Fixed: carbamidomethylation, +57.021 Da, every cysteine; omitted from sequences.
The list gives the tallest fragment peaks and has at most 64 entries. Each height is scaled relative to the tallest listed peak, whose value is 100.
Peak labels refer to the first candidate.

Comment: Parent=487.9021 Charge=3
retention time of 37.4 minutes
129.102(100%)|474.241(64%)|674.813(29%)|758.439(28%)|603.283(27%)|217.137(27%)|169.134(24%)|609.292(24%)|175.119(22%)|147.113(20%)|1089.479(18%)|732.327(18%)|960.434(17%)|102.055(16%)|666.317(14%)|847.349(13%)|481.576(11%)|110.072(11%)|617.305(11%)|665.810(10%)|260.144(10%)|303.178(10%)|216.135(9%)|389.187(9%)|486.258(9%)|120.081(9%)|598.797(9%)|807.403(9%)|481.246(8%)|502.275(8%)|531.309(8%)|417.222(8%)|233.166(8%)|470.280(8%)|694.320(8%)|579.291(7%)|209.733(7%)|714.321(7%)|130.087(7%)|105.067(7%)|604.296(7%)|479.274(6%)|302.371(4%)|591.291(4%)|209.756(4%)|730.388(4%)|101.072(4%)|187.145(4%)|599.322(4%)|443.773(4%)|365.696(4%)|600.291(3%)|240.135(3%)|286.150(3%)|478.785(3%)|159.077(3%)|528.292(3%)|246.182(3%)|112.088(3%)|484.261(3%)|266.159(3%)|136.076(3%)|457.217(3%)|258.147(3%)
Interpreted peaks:
ion	m/z
imm. Q	101.072
imm. E	102.055
imm. R-NH3	112.088
y1	175.119
a2	217.137
int. KE-H2O	240.135
int. KE	258.147
int. MK	260.144
y2-NH3	286.150
y2	303.178
b6^2+	365.696
int. MKE	389.187
y3	417.222
y4-NH3	457.217
y4	474.241
b4-H2O	484.261
int. KELD	486.258
b4	502.275
y10-H2O^2+	600.291
y5	603.283
y10^2+	609.292
y11-H2O^2+	665.810
y11-H2O^2+ iso1	666.317
y11^2+	674.813
y6-H2O	714.321
b6	730.388
y6	732.327
y7	847.349
y8	960.434
y9	1089.479
Top candidate: IMKELDEEGNQR
Confidence: 90%
PTMs: none; Formula: C59H100N18O23S; Theoretical neutral mass: 1460.6929 Da; Matched intensity: 52%; Backbone bonds with an ion: 11 of 11; Protein: Rho-associated protein kinase 1 (ROCK1, Q13464); Organism: Homo sapiens; Precursor neutral mass: 1460.684 Da

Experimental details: The sample analysed here came from Homo sapiens. Protease for the digest: trypsin. How were the ions fragmented? By HCD.